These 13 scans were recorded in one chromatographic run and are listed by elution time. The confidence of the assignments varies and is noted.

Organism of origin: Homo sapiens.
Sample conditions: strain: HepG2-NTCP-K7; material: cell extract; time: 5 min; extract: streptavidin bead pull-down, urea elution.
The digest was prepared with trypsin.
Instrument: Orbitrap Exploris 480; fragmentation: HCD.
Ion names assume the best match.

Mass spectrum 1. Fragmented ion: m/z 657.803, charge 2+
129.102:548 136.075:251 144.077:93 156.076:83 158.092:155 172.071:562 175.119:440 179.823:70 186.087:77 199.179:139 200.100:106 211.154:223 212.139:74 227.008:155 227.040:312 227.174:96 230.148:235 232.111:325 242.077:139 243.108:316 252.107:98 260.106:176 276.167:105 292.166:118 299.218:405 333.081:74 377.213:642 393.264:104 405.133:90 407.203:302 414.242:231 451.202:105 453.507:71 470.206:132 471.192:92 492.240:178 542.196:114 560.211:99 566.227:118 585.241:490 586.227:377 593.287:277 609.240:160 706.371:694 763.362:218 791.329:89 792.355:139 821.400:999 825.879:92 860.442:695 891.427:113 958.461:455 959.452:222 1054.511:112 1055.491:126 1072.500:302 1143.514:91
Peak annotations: [(175.119, "y1 +R"), (276.167, "y2 +T"), (377.213, "y3 +T"), (492.240, "y4 +D"), (593.287, "y5 +T"), (706.371, "y6 +L"), (821.400, "y7 +D"), (958.461, "y8 +H"), (1072.500, "y9 +N"), (172.071, "b2 +(carb)-GA"), (243.108, "b3 +A"), (609.240, "b6 +NHD"), (158.092, "y1-NH3"), (144.077, "a2"), (186.087, "int(AN)"), (252.107, "int(NH)")]
Ranking:
* (carb)-GAANHDLTDTTR (confidence 0.90)
Elemental formula: C51H83N19O22
Share of listed intensity explained: 42%

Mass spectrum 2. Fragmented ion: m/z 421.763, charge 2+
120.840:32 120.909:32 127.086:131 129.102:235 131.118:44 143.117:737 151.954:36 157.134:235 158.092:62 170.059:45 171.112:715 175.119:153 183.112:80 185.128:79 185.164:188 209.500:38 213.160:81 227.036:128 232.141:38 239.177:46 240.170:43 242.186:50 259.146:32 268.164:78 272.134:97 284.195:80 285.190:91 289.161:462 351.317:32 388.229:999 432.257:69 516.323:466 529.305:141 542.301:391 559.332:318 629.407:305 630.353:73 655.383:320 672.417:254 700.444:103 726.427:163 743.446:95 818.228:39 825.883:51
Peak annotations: [(175.119, "y1 +R"), (232.141, "y2 +G"), (289.161, "y3 +G"), (388.229, "y4 +V"), (559.332, "y5 +K(carb)"), (672.417, "y6 +I"), (743.446, "y7 +A"), (171.112, "b2 +VA"), (284.195, "b3 +I"), (158.092, "y1-NH3"), (272.134, "y3-NH3"), (542.301, "y5-NH3"), (655.383, "y6-NH3"), (726.427, "y7-NH3"), (143.117, "a2"), (157.134, "int(AI-CO)"), (185.128, "int(AI)"), (285.190, "int(IK(carb))")]
Ranking:
* VAIK(carb)VGGR (confidence 0.90)
Elemental formula: C36H67N13O10
Share of listed intensity explained: 67%

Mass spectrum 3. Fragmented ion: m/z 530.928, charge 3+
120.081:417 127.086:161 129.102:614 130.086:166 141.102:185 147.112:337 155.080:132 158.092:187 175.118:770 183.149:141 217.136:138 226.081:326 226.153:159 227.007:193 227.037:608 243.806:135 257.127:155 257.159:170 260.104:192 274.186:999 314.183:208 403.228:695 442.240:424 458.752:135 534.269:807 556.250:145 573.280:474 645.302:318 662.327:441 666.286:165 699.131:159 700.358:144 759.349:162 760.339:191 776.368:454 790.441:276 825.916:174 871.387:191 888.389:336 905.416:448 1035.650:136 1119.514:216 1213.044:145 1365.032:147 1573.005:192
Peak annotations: [(175.118, "y1 +R"), (274.186, "y2 +V"), (403.228, "y3 +E"), (534.269, "y4 +M"), (662.327, "y5 +Q"), (776.368, "y6 +N"), (905.416, "y7 +E"), (314.183, "b2 +(cam)-KQ"), (442.240, "b3 +Q"), (573.280, "b4 +M"), (158.092, "y1-NH3"), (257.159, "y2-NH3"), (645.302, "y5-NH3"), (759.349, "y6-NH3"), (888.389, "y7-NH3"), (556.250, "b4-NH3"), (260.104, "int(QM)")]
Ranking:
* (cam)-KQQMLENQMEVR (confidence 0.70)

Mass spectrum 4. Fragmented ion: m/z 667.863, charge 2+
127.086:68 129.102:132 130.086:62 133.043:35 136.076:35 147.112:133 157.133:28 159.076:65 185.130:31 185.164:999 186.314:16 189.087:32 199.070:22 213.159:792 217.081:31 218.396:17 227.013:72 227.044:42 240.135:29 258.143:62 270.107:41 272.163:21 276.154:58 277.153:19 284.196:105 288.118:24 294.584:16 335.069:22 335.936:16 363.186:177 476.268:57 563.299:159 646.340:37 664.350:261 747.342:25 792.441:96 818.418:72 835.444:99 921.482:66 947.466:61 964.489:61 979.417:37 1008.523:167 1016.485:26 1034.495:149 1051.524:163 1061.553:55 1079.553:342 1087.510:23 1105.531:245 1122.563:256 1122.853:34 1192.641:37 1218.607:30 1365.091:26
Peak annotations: [(147.112, "y1 +K"), (276.154, "y2 +E"), (363.186, "y3 +S"), (476.268, "y4 +L"), (563.299, "y5 +S"), (664.350, "y6 +T"), (835.444, "y7 +K(carb)"), (964.489, "y8 +E"), (1051.524, "y9 +S"), (1122.563, "y10 +A"), (213.159, "b2 +VL"), (284.196, "b3 +A"), (129.102, "y1-H2O"), (130.086, "y1-NH3"), (258.143, "y2-H2O"), (646.340, "y6-H2O"), (818.418, "y7-NH3"), (947.466, "y8-NH3"), (1034.495, "y9-NH3"), (1105.531, "y10-NH3"), (1218.607, "y11-NH3"), (185.164, "a2"), (159.076, "int(AS)"), (189.087, "int(TS)"), (199.070, "int(SE-H2O)"), (217.081, "int(SE)"), (270.107, "int(ASE-H2O)"), (288.118, "int(ASE)")]
Ranking:
* VLASEK(carb)TSLSEK (confidence 0.90)
Elemental formula: C56H99N15O22
Share of listed intensity explained: 76%

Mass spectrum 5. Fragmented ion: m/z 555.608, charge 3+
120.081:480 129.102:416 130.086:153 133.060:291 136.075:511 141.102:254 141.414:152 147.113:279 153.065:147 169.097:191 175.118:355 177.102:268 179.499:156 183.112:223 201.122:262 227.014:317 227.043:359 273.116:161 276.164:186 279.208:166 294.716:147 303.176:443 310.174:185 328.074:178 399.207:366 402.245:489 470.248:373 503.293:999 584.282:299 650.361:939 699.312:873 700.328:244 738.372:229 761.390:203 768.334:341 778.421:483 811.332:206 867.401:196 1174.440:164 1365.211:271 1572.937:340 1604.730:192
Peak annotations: [(175.118, "y1 +R"), (303.176, "y3 +AG"), (402.245, "y4 +V"), (503.293, "y5 +T"), (650.361, "y6 +F"), (778.421, "y7 +Q"), (399.207, "b4"), (470.248, "b5 +A"), (584.282, "b6 +N"), (699.312, "b7 +D"), (761.390, "y7-NH3"), (768.334, "b8-H2O"), (183.112, "int(TV-H2O)"), (201.122, "int(TV)"), (120.081, "immonium F")]
Ranking:
* (cam)-GRGAANDSTQFTVAGR (confidence 0.70)

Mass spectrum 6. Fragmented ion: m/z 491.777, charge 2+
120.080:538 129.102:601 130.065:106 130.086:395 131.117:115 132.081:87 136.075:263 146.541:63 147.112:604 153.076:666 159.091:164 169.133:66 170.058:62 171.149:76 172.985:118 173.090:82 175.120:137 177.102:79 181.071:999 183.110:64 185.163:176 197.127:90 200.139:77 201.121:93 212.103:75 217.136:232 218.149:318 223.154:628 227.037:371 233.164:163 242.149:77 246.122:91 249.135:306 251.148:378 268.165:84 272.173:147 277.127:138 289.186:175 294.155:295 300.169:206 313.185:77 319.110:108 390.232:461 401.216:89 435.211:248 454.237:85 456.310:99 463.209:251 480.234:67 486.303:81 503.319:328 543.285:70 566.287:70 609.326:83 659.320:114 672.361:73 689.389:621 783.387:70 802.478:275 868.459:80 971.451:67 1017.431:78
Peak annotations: [(147.112, "y1 +K"), (218.149, "y2 +A"), (289.186, "y3 +A"), (390.232, "y4 +T"), (503.319, "y5 +I"), (689.389, "y6 +W"), (802.478, "y7 +I"), (181.071, "b1 +(carb)-H"), (294.155, "b2 +I"), (480.234, "b3 +W"), (129.102, "y1-H2O"), (130.086, "y1-NH3"), (200.139, "y2-H2O"), (201.121, "y2-NH3"), (153.076, "a1"), (173.090, "int(TA)"), (272.173, "int(IW-CO)"), (300.169, "int(IW)"), (401.216, "int(WIT)"), (159.091, "immonium W")]
Ranking:
* (carb)-HIWITAAK (confidence 0.90)
Elemental formula: C46H71N13O11
Share of listed intensity explained: 52%

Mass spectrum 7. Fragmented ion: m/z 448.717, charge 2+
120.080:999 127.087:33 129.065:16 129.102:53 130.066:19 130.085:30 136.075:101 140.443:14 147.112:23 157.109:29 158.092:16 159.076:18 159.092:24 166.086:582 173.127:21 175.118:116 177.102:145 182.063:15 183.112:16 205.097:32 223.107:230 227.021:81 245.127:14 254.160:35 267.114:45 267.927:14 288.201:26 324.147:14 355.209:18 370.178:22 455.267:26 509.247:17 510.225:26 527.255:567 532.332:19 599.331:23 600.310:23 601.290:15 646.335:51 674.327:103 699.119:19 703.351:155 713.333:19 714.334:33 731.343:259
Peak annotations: [(166.086, "y1 +F"), (223.107, "y2 +G"), (370.178, "y3 +F"), (254.160, "b2 +RP"), (355.209, "b3 +T"), (527.255, "b5 +GD"), (674.327, "b6 +F"), (731.343, "b7 +G"), (205.097, "y2-H2O"), (509.247, "b5-H2O"), (510.225, "b5-NH3"), (713.333, "b7-H2O"), (703.351, "a7"), (159.076, "int(TG)"), (120.080, "immonium F")]
Ranking:
* RPTGDFGF (confidence 0.98)
Elemental formula: C41H57N11O12
Share of listed intensity explained: 74%

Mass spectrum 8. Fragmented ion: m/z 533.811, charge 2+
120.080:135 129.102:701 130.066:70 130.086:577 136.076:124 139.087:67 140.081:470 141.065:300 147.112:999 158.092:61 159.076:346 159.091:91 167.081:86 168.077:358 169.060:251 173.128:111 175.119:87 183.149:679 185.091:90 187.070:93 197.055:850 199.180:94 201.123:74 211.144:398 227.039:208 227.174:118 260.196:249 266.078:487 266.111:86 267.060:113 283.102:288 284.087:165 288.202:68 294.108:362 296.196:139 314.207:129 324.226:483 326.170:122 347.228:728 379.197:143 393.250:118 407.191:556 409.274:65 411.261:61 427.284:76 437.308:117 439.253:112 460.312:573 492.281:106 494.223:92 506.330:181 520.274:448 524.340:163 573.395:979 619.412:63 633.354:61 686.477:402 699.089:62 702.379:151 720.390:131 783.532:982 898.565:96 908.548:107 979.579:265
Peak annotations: [(147.112, "y1 +K"), (260.196, "y2 +L"), (347.228, "y3 +S"), (460.312, "y4 +I"), (573.395, "y5 +L"), (686.477, "y6 +I"), (783.532, "y7 +P"), (898.565, "y8 +D"), (169.060, "b2 +N(-nh3)A"), (284.087, "b3 +D"), (494.223, "b5 +PI"), (720.390, "b7 +LI"), (129.102, "y1-H2O"), (130.086, "y1-NH3"), (266.078, "b3-H2O"), (267.060, "b3-NH3"), (702.379, "b7-H2O"), (141.065, "a2"), (159.076, "int(AD-CO)"), (173.128, "int(IS-CO)"), (183.149, "int(PI-CO)"), (187.070, "int(AD)"), (199.180, "int(IL-CO)"), (201.123, "int(IS)"), (211.144, "int(PI)"), (227.174, "int(IL)"), (296.196, "int(LIS-H2O)"), (314.207, "int(LIS)"), (324.226, "int(PIL)"), (326.170, "int(DPI)"), (437.308, "int(PILI)"), (439.253, "int(DPIL)"), (524.340, "int(PILIS)")]
Ranking:
* N(-nh3)ADPILISLK (confidence 0.75)

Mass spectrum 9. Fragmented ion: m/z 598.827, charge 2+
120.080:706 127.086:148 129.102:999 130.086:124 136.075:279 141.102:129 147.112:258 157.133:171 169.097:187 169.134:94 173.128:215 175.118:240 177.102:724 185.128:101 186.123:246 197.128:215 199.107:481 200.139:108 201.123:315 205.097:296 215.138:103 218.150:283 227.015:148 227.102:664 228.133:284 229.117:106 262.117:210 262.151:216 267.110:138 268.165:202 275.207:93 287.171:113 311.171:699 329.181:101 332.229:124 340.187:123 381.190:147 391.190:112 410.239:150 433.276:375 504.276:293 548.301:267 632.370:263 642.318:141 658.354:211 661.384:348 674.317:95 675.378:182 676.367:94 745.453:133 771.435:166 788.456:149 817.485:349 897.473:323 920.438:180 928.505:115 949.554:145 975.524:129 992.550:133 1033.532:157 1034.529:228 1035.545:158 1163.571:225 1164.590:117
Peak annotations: [(175.118, "y1 +R"), (262.151, "y2 +S"), (391.190, "y3 +E"), (504.276, "y4 +L"), (675.378, "y5 +K(carb)"), (788.456, "y6 +I"), (992.550, "y8 +GF"), (205.097, "b2 +GF"), (262.117, "b3 +G"), (658.354, "y5-NH3"), (771.435, "y6-NH3"), (975.524, "y8-NH3"), (177.102, "a2"), (120.080, "immonium F")]
Ranking:
* GFGFIK(carb)LESR (confidence 0.90)
Elemental formula: C55H85N15O15
Share of listed intensity explained: 25%

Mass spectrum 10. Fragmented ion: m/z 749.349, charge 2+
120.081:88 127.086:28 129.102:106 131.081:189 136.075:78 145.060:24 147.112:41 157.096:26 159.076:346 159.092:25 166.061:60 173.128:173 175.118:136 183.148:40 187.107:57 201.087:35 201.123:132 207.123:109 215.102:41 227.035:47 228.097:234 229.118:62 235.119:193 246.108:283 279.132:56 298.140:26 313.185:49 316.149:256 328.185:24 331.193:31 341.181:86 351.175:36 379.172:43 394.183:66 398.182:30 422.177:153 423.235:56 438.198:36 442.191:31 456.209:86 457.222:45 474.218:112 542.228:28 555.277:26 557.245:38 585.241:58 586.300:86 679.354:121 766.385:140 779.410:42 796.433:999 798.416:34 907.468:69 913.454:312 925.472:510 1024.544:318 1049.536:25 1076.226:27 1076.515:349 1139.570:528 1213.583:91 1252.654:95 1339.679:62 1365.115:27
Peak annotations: [(279.132, "y2 +PY"), (679.354, "y5 +PFR"), (766.385, "y6 +S"), (913.454, "y7 +F"), (1076.515, "y8 +Y"), (1213.583, "y9 +H"), (422.177, "b4"), (585.241, "b5 +Y"), (394.183, "a4"), (557.245, "a5"), (120.081, "immonium F"), (136.075, "immonium Y")]
Ranking:
* (carb)-GSPHYFSPFRPY (confidence 0.55)

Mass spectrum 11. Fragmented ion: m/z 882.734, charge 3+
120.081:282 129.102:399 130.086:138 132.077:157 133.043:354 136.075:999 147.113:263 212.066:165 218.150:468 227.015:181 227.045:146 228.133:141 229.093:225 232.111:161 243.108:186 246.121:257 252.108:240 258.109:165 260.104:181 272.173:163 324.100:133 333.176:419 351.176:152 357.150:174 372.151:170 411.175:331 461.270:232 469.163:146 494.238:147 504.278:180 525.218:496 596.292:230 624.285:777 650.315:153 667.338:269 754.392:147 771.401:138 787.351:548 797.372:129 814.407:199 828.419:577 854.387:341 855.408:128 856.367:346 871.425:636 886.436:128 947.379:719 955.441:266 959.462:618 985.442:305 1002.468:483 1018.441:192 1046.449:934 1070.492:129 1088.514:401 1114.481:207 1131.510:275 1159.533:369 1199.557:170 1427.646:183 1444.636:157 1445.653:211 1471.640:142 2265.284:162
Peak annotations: [(147.113, "y1 +K"), (218.150, "y2 +A"), (333.176, "y3 +D"), (504.278, "y4 +K(carb)"), (667.338, "y5 +Y"), (814.407, "y6 +F"), (871.425, "y7 +G"), (1002.468, "y8 +M"), (1131.510, "y9 +E"), (411.175, "b3 +SWH"), (525.218, "b4 +N"), (624.285, "b5 +V"), (787.351, "b6 +Y"), (947.379, "b7 +C(cam)"), (1046.449, "b8 +V"), (1159.533, "b9 +I"), (129.102, "y1-H2O"), (130.086, "y1-NH3"), (650.315, "y5-NH3"), (985.442, "y8-NH3"), (1114.481, "y9-NH3"), (246.121, "a2"), (596.292, "a5"), (228.133, "int(IN)"), (229.093, "int(NN)"), (232.111, "int(C(cam)V-CO)"), (243.108, "int(NQ)"), (252.108, "int(HN)"), (258.109, "int(QE)"), (260.104, "int(C(cam)V)"), (324.100, "int(YC(cam))"), (351.176, "int(HNV)"), (357.150, "int(NNQ)"), (372.151, "int(NQE)"), (120.081, "immonium F"), (133.043, "immonium C(cam)"), (136.075, "immonium Y")]
Ranking:
* SWHNVYC(cam)VINNQEMGFYK(carb)DAK (confidence 0.90)
Elemental formula: C117H168N32O35S2
Share of listed intensity explained: 68%

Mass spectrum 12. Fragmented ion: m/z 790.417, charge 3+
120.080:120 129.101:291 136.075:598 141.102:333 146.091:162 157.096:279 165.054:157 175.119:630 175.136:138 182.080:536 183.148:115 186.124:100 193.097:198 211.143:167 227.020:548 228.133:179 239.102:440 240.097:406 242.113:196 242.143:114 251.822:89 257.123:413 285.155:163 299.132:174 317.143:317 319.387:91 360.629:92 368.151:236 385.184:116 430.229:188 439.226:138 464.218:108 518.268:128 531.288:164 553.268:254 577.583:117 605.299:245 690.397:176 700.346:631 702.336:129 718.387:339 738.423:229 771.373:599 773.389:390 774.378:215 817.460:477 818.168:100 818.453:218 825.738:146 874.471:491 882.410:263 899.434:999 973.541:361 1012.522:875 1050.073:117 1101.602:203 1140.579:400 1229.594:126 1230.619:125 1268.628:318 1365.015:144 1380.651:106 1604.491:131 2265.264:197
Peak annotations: [(175.119, "y1 +R"), (439.226, "y3 +TY"), (553.268, "y4 +N"), (700.346, "y5 +F"), (771.373, "y6 +A"), (899.434, "y7 +Q"), (1012.522, "y8 +L"), (1140.579, "y9 +Q"), (1268.628, "y10 +Q"), (186.124, "b1 +(cam)-K"), (518.268, "b4 +FAN"), (605.299, "b5 +S"), (718.387, "b6 +L"), (817.460, "b7 +V"), (874.471, "b8 +G"), (973.541, "b9 +V"), (1101.602, "b10 +Q"), (882.410, "y7-NH3"), (129.101, "int(VG-CO)"), (157.096, "int(VG)"), (228.133, "int(VQ)"), (257.123, "int(QQ)"), (285.155, "int(GVQ)"), (385.184, "int(QQQ)"), (120.080, "immonium F"), (136.075, "immonium Y")]
Ranking:
* (cam)-KFANSLVGVQQQLQAFNTYR (confidence 0.60)
* K(cam)FANSLVGVQQQLQAFNTYR (confidence 0.15)
These differ only in where the modification sits.

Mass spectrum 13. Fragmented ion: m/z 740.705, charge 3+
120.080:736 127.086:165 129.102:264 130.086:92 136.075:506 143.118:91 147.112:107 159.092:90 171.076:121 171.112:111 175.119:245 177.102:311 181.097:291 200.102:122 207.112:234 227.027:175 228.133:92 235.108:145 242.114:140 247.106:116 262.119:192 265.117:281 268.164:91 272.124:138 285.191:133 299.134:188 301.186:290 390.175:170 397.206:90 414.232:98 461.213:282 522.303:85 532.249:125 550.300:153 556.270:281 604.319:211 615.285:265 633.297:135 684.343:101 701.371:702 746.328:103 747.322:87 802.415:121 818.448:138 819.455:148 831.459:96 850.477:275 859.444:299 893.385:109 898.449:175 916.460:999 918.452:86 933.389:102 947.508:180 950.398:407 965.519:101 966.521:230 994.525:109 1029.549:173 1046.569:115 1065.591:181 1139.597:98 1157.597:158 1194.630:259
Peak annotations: [(175.119, "y1 +R"), (604.319, "y5"), (701.371, "y6 +P"), (802.415, "y7 +T"), (859.444, "y8 +G"), (916.460, "y9 +G"), (1029.549, "y10 +I"), (1157.597, "y12 +GA"), (262.119, "b2 +(cam)-FG"), (390.175, "b3 +Q"), (461.213, "b4 +A"), (532.249, "b5 +A"), (633.297, "b6 +T"), (893.385, "b8 +ME"), (950.398, "b9 +G"), (684.343, "y6-NH3"), (898.449, "y9-H2O"), (1139.597, "y12-H2O"), (615.285, "b6-H2O"), (746.328, "b7-H2O"), (747.322, "b7-NH3"), (177.102, "a1"), (143.118, "int(GI-CO)"), (171.112, "int(GI)"), (200.102, "int(QA)"), (228.133, "int(GIG)"), (120.080, "immonium F")]
Ranking:
* (cam)-FGQAATMEGIGAIGGTPPAFNR (confidence 0.40)